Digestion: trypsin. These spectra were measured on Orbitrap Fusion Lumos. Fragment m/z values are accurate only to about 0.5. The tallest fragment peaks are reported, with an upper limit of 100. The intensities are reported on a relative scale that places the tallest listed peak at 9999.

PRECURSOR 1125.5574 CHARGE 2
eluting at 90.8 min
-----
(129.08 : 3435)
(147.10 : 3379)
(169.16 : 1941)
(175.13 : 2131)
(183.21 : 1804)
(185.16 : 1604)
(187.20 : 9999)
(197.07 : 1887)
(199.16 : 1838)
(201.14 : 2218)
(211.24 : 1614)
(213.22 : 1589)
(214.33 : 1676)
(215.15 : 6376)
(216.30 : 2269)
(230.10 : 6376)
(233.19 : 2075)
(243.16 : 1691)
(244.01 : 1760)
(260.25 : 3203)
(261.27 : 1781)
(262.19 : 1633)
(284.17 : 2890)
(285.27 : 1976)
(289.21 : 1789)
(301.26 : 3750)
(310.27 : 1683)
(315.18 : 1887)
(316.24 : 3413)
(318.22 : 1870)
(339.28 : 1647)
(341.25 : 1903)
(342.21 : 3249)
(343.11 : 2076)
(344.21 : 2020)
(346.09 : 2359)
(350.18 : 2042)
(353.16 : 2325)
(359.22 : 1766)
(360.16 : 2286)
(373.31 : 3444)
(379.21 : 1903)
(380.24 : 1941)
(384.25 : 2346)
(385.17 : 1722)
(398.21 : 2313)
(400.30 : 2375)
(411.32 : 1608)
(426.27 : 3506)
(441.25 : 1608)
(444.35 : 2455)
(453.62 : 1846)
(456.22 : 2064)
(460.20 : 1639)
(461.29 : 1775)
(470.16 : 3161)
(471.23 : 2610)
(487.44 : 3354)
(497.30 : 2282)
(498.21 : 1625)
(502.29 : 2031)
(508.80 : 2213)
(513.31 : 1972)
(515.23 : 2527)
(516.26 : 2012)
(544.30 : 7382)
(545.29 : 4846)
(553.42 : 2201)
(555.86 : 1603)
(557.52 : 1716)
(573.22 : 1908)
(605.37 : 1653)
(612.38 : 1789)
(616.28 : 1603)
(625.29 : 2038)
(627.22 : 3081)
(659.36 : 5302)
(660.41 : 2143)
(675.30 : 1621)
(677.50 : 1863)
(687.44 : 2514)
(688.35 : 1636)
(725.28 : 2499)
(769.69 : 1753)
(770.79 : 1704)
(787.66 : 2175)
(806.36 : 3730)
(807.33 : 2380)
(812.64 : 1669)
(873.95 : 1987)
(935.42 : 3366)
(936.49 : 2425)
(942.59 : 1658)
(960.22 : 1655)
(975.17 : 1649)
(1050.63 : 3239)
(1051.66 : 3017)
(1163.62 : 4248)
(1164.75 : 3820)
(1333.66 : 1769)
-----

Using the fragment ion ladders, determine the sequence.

Precursor record: m/z 1125.5574 | charge 2+ | neutral mass 2249.100 Da.

y-ion series, C-terminus onward, starting at 19.018 (water plus a proton):
y1 147.10: +128.08 = K/Q
y2 260.25: +113.15 = L/I
y3 373.31: +113.06 = L/I
y4 487.44: +114.13 = N
y5 544.30: +56.86 = G
y6 659.36: +115.06 = D
y7 806.36: +147.00 = F
y8 935.42: +129.06 = E
y9 1050.63: +115.21 = D
y10 1163.62: +112.99 = L/I
y12 1333.66: +170.04 = possibly A + V, or G + L/I (order not shown)
MH+ minus the last y ion: 916.45 = residues left unassigned

Here is the b series, read from the N-terminus and starting from a proton (1.007):
b2 215.15: +214.14 = possibly D + V, or L/I + T (order not shown)
b3 316.24: +101.09 = T
b4 444.35: +128.11 = K/Q
b5 515.23: +70.88 = A
b6 675.30: +160.07 = C(+57.02)

b 675.30 plus y 1333.66 differs from the neutral mass plus two protons by 242.15 = possibly E + L/I, or K/Q + N (order not shown)

Result: (214.14 Da)T(K/Q)AC(cam)(242.15 Da)(170.04 Da)LDEFDGNLL(K/Q), incomplete where a mass is shown. I and L are not distinguished.

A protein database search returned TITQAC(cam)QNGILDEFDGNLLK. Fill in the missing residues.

The gap of 214.14 is TI, calculated 214.132.
The gap of 242.15 is QN, calculated 242.102.
The gap of 170.04 is GI, calculated 170.106.
Peptide mass: 2249.100 Da (calculated).

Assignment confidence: firm
Matched peaks: {"y1-H2O": 129.08, "y1": 147.10, "a2": 187.20, "b2-H2O": 197.07, "b2": 215.15, "y2-NH3": 243.16, "y2": 260.25, "b3": 316.24, "y3": 373.31, "b4-H2O": 426.27, "b4": 444.35, "y4": 487.44, "b5-H2O": 497.30, "b5": 515.23, "y5": 544.30, "y6": 659.36, "y6 isotope": 660.41, "b6": 675.30, "y7": 806.36, "y7 isotope": 807.33, "y8": 935.42, "y8 isotope": 936.49, "y9": 1050.63, "y10": 1163.62, "y10 isotope": 1164.75, "y12": 1333.66}